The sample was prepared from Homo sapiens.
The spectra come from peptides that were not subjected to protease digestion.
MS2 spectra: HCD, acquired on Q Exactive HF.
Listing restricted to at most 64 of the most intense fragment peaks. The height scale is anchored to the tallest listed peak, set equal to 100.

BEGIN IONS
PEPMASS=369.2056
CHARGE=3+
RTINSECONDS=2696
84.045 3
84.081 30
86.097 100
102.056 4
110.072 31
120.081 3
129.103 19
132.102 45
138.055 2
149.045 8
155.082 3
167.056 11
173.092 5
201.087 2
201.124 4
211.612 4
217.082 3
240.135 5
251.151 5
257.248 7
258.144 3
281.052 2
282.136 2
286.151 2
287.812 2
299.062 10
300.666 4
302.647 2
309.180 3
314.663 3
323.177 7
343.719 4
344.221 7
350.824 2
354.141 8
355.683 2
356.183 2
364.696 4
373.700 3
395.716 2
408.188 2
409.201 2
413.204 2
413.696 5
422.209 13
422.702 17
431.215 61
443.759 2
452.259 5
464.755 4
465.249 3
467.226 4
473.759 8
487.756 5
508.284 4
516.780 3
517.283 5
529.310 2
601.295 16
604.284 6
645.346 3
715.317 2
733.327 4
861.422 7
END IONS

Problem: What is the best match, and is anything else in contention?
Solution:
- KEHLHTDIL | 99%

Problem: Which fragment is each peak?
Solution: 84.045 -> immonium E-H2O, 84.081 -> immonium K-NH3, 86.097 -> immonium L/I, 102.056 -> immonium E, 110.072 -> immonium H, 132.102 -> y1, 217.082 -> int TD, 240.135 -> b2-H2O, 251.151 -> int HL, 258.144 -> b2, 314.663 -> b5-NH3^2, 323.177 -> b5^2, 354.141 -> int HTD, 364.696 -> b6-H2O^2, 373.700 -> b6^2, 422.209 -> b7-H2O^2, 422.702 -> b7-NH3^2, 431.215 -> b7^2, 467.226 -> int LHTD, 487.756 -> b8^2, 508.284 -> b4, 645.346 -> b5, 861.422 -> b7